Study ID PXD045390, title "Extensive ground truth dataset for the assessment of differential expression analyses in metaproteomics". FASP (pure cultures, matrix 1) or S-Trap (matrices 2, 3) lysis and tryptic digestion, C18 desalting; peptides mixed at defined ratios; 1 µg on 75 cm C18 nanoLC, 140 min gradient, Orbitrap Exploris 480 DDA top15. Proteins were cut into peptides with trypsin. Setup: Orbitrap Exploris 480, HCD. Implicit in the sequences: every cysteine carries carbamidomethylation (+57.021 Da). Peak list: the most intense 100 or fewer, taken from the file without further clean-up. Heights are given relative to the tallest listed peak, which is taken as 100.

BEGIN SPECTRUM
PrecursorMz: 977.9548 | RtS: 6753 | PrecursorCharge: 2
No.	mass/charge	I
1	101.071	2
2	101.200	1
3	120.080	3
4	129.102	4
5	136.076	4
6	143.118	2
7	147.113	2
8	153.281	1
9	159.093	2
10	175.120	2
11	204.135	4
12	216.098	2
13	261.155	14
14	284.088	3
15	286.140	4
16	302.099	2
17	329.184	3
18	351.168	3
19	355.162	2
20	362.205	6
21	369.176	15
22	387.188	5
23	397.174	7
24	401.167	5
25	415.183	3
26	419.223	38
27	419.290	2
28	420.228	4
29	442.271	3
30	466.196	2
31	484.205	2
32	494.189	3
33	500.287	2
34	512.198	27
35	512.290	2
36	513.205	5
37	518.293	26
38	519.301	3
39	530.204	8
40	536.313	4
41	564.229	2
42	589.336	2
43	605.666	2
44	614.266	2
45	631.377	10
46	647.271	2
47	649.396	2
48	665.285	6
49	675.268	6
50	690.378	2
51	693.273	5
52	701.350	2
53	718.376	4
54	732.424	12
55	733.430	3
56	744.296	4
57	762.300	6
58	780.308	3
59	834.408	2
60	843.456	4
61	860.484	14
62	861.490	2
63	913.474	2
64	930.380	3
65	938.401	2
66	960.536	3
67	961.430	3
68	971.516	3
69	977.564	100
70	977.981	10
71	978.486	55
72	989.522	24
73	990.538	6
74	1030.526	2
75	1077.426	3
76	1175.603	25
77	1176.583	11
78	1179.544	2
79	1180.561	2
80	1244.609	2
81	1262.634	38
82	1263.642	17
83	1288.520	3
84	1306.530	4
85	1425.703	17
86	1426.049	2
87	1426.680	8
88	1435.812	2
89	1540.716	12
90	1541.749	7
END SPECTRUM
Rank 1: EN[Deamidated]GLDYSWEQTIVGTGGK
Estimated confidence: 98%
Molecular formula: C85H127N21O32; Monoisotopic mass: 1953.8956 Da; Mass error: -0.3 ppm; Intensity explained: 56%; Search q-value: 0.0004; Order not shown by the fragments: E1-G3
Marked peaks:
ion	m/z
y5	419.22
y12	1262.63
b5-H2O	512.20
y6	518.29
y11	1175.60
y10	989.52
y12 M+1	1263.64
y13	1425.70
y3	261.16
y9	860.48
y14	1540.72
y8	732.42
y7	631.38
b5	530.20
b4-H2O	397.17
b7-H2O	762.30
b6-H2O	675.27
y4	362.21
a4	387.19
b5-H2O M+1	513.21
int N[Deamidated]GLD	401.17
b6	693.27
y1-H2O	129.10
y5 M+1	420.23
b11-H2O	1306.53
immonium Y	136.08
int N[Deamidated]GL	286.14
y2	204.14
y9-NH3	843.46
y8 M+1	733.43
b3-H2O	284.09
b4	415.18
b7	780.31
b9-H2O	1077.43
y10-H2O	971.52
b3	302.10
y1	147.11
y9 M+1	861.49
immonium W	159.09
immonium Q	101.07
y6-H2O	500.29
int GTG	216.10